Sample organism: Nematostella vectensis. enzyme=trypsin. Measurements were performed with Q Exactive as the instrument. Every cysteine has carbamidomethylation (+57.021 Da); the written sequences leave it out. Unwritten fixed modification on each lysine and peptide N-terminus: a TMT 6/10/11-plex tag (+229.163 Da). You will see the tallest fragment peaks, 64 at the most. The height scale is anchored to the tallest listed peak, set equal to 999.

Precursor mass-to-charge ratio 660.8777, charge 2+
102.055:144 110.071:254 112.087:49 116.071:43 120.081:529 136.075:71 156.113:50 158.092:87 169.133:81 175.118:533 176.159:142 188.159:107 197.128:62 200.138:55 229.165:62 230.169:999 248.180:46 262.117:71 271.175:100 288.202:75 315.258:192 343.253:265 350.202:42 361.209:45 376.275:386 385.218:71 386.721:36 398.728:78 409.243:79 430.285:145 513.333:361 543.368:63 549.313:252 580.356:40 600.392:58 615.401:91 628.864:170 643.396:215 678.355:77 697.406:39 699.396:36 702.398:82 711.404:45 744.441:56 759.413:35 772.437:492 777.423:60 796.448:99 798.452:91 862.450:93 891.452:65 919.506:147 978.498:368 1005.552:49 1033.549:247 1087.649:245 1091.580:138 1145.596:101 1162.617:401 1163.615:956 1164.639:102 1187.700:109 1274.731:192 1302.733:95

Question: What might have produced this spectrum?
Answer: {"LSNVEFNIR": "99%"}

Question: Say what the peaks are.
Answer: 230.169 -> whole tag; 175.118 -> y1; 120.081 -> F immonium; 772.437 -> b5; 978.498 -> y8; 343.253 -> b1; 549.313 -> y4; 1033.549 -> b7; 643.396 -> b4; 315.258 -> a1; 919.506 -> b6; 430.285 -> b2; 102.055 -> E immonium; 271.175 -> y2-17; 615.401 -> a4; 158.092 -> y1-17; 678.355 -> y5; 288.202 -> y2; 385.218 -> y3-17; 777.423 -> y6; 744.441 -> a5; 1005.552 -> a7; 112.087 -> R-17 immonium; 759.413 -> y6-18

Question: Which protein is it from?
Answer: Cytosol aminopeptidase (NEMVEDRAFT_v1g247890, A7SX56), residues 241 to 249.

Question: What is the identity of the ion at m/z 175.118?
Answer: Assignment for m/z 175.118: y1, i.e. the last residue (R), charge 1+.

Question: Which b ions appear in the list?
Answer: b1, b2, b4, b5, b6 and b7.

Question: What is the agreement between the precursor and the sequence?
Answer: The error is +0.6 ppm, given a calculated m/z of 660.8773.